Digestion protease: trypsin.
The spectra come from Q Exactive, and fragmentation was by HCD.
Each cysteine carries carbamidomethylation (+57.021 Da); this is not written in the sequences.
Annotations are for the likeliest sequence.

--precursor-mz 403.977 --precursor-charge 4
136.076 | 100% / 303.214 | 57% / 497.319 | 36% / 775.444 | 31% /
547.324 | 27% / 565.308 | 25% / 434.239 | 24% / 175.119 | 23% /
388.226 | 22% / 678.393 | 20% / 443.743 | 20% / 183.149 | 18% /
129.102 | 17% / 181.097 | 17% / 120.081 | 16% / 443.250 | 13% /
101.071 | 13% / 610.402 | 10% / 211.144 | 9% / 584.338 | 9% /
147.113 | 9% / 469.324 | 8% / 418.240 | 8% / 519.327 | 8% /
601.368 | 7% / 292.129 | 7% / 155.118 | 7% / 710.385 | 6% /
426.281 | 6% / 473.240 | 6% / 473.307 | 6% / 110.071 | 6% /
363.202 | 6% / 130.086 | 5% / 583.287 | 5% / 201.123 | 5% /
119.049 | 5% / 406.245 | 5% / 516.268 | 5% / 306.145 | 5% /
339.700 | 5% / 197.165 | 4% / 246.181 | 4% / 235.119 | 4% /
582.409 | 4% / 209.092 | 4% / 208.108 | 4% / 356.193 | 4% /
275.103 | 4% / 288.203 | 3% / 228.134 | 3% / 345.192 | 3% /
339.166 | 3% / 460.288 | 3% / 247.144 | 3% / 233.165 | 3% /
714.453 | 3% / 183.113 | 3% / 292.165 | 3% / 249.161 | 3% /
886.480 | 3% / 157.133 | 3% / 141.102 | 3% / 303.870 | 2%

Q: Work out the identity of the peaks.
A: 175.119 (y(1)); 303.214 (y(2)); 418.240 (y(3)); 565.308 (y(4)); 678.393 (y(5)); 339.700 (y(5)++); 775.444 (y(6)); 388.226 (y(6)++); 356.193 (y(8)+++); 292.165 (b(2)); 363.202 (b(3)); 434.239 (b(4)); 547.324 (b(5)); 710.385 (b(6)); 886.480 (y(7)-NH3); 443.250 (y(7)-H2O++); 443.743 (y(7)-NH3++); 345.192 (b(3)-H2O); 406.245 (a(4)); 519.327 (a(5)); 183.149 (int. PL-CO); 211.144 (int. PL); 292.129 (int. YQ); 306.145 (int. YAA); 473.240 (int. PLFD); 101.071 (imm Q); 120.081 (imm F); 136.076 (imm Y)

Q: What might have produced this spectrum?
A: KYAALYQPLFDKR
Confidence: firm
Could also be: none close